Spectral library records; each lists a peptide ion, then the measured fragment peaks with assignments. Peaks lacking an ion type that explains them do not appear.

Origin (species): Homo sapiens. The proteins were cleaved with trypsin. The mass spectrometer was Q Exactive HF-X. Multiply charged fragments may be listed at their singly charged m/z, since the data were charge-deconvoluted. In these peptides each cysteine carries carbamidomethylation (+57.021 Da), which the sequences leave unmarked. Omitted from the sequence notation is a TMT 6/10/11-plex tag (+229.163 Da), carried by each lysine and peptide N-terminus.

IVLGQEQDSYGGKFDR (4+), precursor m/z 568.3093
101.07;15 immonium Q
102.05;11 immonium E
112.09;4 immonium R-NH3
120.08;4 immonium F
136.08;19 immonium Y
158.09;5 y1-NH3
175.12;36 y1
186.09;9 int GQ
230.17;36 cleaved tag
240.10;12 int QE-H2O
244.09;3 int QD
258.11;4 int QE
290.15;2 y2
315.13;2 int GQE
315.26;14 a1
343.25;47 b1
414.33;7 a2
437.21;2 y3
442.32;100 b2
472.31;2 int GGK
527.41;3 a3
555.41;55 b3
612.43;44 b4
712.49;7 a5
740.49;23 b5
794.47;3 y4
821.39;2 y12-NH3(2+)
851.49;5 y5
869.53;7 b6
891.49;3 y6-NH3
908.51;41 y6
1071.58;23 y7
1140.60;3 y8-H2O
1158.61;86 y8
1255.62;3 y9-H2O
1273.64;57 y9
1384.67;27 y10-NH3
1401.70;27 y10
1512.73;14 y11-H2O
1530.74;15 y11
Probability correct: 99%

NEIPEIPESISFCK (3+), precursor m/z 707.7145
102.05;13 immonium E
120.08;28 immonium F
133.04;7 immonium C(cam)
230.17;100 cleaved tag
296.12;33 int PES-H2O
314.13;27 int PES
340.19;4 int EIP
344.21;7 b1
376.28;80 y1
445.26;6 a2
473.26;53 b2
536.31;48 y2
558.34;9 a3
586.34;84 b3
683.37;28 y3
770.41;65 y4
784.44;15 a5
812.44;83 b5
883.49;4 y5
897.53;11 a6
925.52;42 b6
970.52;11 y6
1196.62;7 y8
Probability correct: 99%